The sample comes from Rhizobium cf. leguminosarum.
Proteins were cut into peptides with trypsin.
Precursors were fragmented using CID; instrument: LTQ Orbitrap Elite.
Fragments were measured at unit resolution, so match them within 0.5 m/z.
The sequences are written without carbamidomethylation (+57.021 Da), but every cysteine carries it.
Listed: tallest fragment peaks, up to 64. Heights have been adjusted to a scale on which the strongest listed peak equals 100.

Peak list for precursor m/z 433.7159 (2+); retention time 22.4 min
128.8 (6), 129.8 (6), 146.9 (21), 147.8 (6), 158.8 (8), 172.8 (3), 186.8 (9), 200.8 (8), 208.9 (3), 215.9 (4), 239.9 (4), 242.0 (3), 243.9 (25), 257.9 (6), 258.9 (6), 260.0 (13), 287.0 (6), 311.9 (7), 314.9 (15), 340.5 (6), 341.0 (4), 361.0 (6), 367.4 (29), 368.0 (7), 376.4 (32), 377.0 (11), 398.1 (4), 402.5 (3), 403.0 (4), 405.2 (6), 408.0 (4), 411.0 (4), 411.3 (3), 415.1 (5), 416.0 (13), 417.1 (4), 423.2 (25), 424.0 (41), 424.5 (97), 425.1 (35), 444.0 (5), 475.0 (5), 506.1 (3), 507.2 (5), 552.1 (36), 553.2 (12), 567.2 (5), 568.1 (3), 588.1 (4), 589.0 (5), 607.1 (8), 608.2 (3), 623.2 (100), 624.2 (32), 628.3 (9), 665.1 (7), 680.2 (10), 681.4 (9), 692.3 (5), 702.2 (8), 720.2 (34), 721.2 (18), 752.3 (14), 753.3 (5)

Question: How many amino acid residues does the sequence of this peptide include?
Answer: The peptide is 8 residues long.

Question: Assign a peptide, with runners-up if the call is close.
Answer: GGEAEYIK (secure)

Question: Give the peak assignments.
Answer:
146.9	y1
260.0	y2
423.2	y3
552.1	y4
623.2	y5
752.3	y6
376.4	y6++
243.9	b3
314.9	b4
444.0	b5
607.1	b6
720.2	b7
242.0	y2-H2O
589.0	b6-H2O
702.2	b7-H2O
215.9	a3
287.0	a4
416.0	a5
424.5	parent-H2O++
553.2	y4 isotope
608.2	b6 isotope
624.2	y5 isotope
721.2	b7 isotope
753.3	y6 isotope

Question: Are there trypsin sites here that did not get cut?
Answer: Count: 0.

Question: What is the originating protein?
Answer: NADH dehydrogenase (A4A59_27665, A0A154IE12, Rhizobium leguminosarum), residues 374 to 381 (not unique: other genes encoding it, 18).

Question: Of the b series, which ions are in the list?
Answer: b3, b4, b5, b6 and b7.

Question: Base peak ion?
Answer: Peak m/z 623.2 -> y5: the last 5 residues (AEYIK), charge 1+.